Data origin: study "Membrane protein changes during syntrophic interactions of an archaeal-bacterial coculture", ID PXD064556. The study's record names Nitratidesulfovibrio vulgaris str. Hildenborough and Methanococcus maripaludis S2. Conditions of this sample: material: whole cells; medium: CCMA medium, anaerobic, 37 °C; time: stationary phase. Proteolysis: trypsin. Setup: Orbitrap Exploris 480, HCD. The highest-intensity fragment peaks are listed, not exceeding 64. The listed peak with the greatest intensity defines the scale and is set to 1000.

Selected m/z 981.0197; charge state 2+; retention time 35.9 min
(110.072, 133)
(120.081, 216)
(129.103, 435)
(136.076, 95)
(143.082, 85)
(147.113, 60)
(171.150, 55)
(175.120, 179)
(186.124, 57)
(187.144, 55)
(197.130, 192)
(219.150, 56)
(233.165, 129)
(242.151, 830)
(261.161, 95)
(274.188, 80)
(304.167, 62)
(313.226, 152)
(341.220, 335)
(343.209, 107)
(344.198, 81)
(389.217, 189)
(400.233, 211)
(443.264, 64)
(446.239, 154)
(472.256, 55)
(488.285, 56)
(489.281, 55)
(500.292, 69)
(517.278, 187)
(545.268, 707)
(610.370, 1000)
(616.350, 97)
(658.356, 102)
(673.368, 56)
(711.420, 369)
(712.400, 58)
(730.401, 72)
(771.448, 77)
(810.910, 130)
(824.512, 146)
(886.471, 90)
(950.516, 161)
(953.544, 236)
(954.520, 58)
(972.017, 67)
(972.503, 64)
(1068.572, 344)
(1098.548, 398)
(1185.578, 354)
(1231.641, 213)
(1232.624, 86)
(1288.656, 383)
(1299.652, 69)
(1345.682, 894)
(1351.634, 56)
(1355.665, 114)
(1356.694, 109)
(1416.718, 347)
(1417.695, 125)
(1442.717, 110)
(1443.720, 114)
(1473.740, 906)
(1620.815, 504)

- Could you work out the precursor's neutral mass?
  The m/z less the proton mass (1.00728), all multiplied by 2, is 1960.025 Da.

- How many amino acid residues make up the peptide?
  Residue count: 20.

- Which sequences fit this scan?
  AAVVFGAGGYDELTPLGPAR
Confidence: 99%

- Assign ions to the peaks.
  m/z 610.370: y6
m/z 1473.740: y15
m/z 1345.682: y13
m/z 242.151: b3
m/z 1620.815: y16
m/z 1288.656: y12
m/z 711.420: y7
m/z 1416.718: y14
m/z 1068.572: y10
m/z 341.220: b4
m/z 953.544: y9
m/z 120.081: F immonium
m/z 1231.641: y11
m/z 400.233: y4
m/z 175.120: y1
m/z 313.226: a4
m/z 824.512: y8
m/z 810.910: y16^2
m/z 343.209: y3
m/z 616.350: b7
m/z 136.076: Y immonium
m/z 143.082: b2
m/z 730.401: b9
m/z 972.017: precursor-H2O^2
m/z 972.503: precursor-NH3^2
m/z 304.167: int VFG
m/z 488.285: b5
m/z 673.368: b8
Probable second peptide in the scan: LFEQSGLSPDDLLPGTDR (2+, m/z 980.49): b2 261.161, y5 545.268, y6 658.356, y8 886.471, y10 1098.548, y11 1185.578, y14 1442.717